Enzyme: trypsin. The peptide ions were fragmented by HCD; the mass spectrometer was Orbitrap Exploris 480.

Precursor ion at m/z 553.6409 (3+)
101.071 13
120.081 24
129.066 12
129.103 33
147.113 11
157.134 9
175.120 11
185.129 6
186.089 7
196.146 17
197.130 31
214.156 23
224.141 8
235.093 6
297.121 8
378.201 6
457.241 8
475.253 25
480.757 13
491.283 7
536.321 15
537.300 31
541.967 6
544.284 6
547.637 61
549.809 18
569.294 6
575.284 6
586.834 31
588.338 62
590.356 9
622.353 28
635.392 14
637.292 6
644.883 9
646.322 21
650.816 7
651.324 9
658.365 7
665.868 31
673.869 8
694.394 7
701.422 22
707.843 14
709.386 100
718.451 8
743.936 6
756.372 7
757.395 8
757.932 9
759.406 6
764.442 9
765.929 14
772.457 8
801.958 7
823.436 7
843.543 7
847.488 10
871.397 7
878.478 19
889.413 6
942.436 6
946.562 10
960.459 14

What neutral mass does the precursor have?
Result 1657.901 Da; calc: (m/z − 1.00728) × 3.

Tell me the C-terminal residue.
Residue: arginine (R).

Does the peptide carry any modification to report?
None.

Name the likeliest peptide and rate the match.
QLSSAVLWEQSVRR
Confidence: 0.99

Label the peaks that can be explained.
101.07 is a1, 175.12 is y1, 214.16 is a2, 224.14 is b2-H2O, 480.76 is y7²⁺, 537.30 is y8²⁺, 547.64 is precursor-H2O³⁺, 569.29 is b6-NH3, 586.83 is y9²⁺, 622.35 is y10²⁺, 665.87 is y11²⁺, 709.39 is y12²⁺, 757.40 is y6-NH3, 765.93 is y13²⁺
Probably mixed in: QIANNAGKEGSVVVEKVLSSGK (4+, m/z 554.31): 147.11 is y1, 378.20 is y4, 491.28 is y5, 590.36 is y6, 718.45 is y7, 847.49 is y8, 946.56 is y9